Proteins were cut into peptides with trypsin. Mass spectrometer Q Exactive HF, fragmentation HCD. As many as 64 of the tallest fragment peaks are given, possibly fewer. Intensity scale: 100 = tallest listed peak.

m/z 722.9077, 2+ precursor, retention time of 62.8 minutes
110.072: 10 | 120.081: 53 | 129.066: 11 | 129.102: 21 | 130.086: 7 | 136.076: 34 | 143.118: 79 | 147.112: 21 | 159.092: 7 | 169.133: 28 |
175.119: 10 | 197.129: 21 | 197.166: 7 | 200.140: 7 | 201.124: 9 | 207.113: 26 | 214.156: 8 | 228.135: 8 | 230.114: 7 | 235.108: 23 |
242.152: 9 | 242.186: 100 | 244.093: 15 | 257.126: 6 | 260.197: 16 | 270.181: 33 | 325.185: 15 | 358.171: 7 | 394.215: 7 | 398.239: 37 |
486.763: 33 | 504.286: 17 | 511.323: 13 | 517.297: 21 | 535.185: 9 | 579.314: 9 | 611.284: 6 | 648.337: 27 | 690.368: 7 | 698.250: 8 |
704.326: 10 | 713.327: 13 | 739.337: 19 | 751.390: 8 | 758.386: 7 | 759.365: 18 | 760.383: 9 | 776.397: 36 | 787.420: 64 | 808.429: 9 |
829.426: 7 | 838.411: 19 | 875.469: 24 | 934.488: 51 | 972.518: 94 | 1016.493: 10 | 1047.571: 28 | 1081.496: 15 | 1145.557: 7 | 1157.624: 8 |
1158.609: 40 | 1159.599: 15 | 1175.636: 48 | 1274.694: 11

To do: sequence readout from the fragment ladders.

With a charge of 2+, the precursor at m/z 722.9077 amounts to 1443.801 Da as a neutral molecule.

y series, read from the C-terminus, starting from water plus a proton (19.018):
y1 147.112: +128.094 = K
y2 260.197: +113.085 = L/I
y ion 690.368: +430.171 = residues left unassigned
y ion 787.420: +97.052 = P
y ion 934.488: +147.068 = F
y ion 1047.571: +113.083 = L/I
y ion 1175.636: +128.065 = Q
y ion 1274.694: +99.058 = V
Beyond the last y ion, up to the whole peptide (MH+): 170.11 = L/I with the terminal +57.02

We read the b series from the N-terminus, starting from a proton (1.007):
b2 270.181: +269.174 = a gap that may be L/I + R (this step gives no order)
b3 398.239: +128.058 = Q
b4 511.323: +113.084 = L/I

Partial sequence: [Carbamidomethyl]-LVQLFP(430.171 Da)LK. L stands for leucine or isoleucine, which have the same mass.

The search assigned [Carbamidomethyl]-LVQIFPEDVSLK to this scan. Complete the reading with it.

430.171 Da is EDVS, whose residues add up to 430.170.
Whole peptide: calculated 1443.797 Da, measured 1443.801.

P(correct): 0.85
Identified fragments: 120.081 -> Imm-F; 129.102 -> y1-H2O; 130.086 -> y1-NH3; 143.118 -> a1; 147.112 -> y1; 200.140 -> internal-VQ-CO; 201.124 -> internal-SL; 214.156 -> internal-QI-CO; 228.135 -> internal-VQ; 242.152 -> internal-QI; 242.186 -> a2; 260.197 -> y2; 270.181 -> b2; 394.215 -> y7++; 398.239 -> b3; 511.323 -> b4; 579.314 -> y10-H2O++; 690.368 -> y6; 787.420 -> y7; 934.488 -> y8; 1047.571 -> y9; 1157.624 -> y10-H2O; 1158.609 -> y10-NH3; 1175.636 -> y10; 1274.694 -> y11